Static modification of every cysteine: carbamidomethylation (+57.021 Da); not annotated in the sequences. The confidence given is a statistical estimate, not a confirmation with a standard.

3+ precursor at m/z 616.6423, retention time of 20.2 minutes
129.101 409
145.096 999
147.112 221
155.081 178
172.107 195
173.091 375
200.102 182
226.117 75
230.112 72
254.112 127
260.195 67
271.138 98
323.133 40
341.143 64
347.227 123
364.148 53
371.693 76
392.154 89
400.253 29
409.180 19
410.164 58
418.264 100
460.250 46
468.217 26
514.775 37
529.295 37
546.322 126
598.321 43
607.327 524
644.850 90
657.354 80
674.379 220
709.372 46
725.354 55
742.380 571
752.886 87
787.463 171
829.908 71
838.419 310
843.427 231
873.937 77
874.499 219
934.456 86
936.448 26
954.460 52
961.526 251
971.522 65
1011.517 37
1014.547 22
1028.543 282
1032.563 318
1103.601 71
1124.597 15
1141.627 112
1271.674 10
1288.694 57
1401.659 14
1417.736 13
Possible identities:
* TAGNSEFLGKTPGQNAQK	99%
Mods: none | Theoretical neutral mass: 1846.9173 Da | Share of listed intensity explained: 62% | Bonds covered: 13 of 17 | Species: Homo sapiens | Neutral mass: 1846.905 Da
What each peak is: y1-H2O (129.101), a2 (145.096), y1 (147.112), b2-H2O (155.081), internal AQ-CO (172.107), b2 (173.091), internal AQ (200.102), b3 (230.112), internal SEF (364.148), y7^2 (371.693), internal LGKT (400.253), y4 (460.250), internal PGQNA (468.217), y10^2 (514.775), y12^2 (644.850), y13^2 (709.372), y7-NH3 (725.354), y7 (742.380), y14^2 (752.886), y16-NH3^2 (829.908), y16^2 (838.419), y8 (843.427), y17^2 (873.937), y9 (971.522), y10-NH3 (1011.517), y10 (1028.543), y11-NH3 (1124.597), y11 (1141.627), y12-NH3 (1271.674), y12 (1288.694), y13 (1417.736)

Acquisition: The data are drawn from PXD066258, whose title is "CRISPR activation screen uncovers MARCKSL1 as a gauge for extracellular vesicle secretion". The sample derives from Homo sapiens. Digestion: trypsin. Fragmented using HCD.